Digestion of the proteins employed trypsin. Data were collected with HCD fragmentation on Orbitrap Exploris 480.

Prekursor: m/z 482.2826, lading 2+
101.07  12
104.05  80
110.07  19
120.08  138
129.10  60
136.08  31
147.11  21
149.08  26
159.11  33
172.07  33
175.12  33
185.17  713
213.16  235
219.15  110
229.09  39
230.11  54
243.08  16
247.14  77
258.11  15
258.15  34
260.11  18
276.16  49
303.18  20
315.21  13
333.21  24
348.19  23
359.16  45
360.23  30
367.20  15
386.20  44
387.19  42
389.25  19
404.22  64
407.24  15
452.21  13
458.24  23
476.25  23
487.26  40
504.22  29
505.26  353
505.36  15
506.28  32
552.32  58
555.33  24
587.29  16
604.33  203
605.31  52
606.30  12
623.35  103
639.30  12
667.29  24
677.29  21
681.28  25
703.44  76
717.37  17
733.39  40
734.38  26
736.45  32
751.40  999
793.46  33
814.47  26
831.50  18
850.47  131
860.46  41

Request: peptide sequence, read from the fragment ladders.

The precursor is at m/z 482.2826, its charge is 2+, and its neutral mass is 962.551 Da.

In the y series, reading runs from the C-terminus and begins at water plus a proton (19.018):
y1 147.11: +128.09 = K
y2 276.16: +129.05 = E
y3 404.22: +128.06 = Q
y4 505.26: +101.04 = T
y5 604.33: +99.07 = V
y6 751.40: +147.07 = F
y7 850.47: +99.07 = V
From the last y ion to the whole peptide (MH+): 113.09 = L/I

We read the b series from the N-terminus, starting from a proton (1.007):
b2 213.16: +212.15 = a gap (could be L/I + V, in either order)
b3 360.23: +147.07 = F

LVFVTQEK is the matched peptide, and its calculated mass is 962.544 Da. The masses do not tell L from I, so that choice is not read from the ladders.

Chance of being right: 0.99
Peak annotations: 147.11 = y1, 276.16 = y2, 404.22 = y3, 505.26 = y4, 604.33 = y5, 751.40 = y6, 850.47 = y7, 213.16 = b2, 360.23 = b3, 129.10 = y1-H2O, 258.15 = y2-H2O, 386.20 = y3-H2O, 387.19 = y3-NH3, 733.39 = y6-H2O, 367.20 = y6-H2O 2+, 185.17 = a2, 219.15 = internal VF-CO, 230.11 = internal TQ, 247.14 = internal VF, 348.19 = internal FVT, 359.16 = internal TQE, 476.25 = internal FVTQ, 101.07 = imm. Q, 120.08 = imm. F
Probably mixed in: MQSGLLSVK (2+), giving 260.11 = b2, 333.21 = y3, 703.44 = y7, 717.37 = b7, 831.50 = y8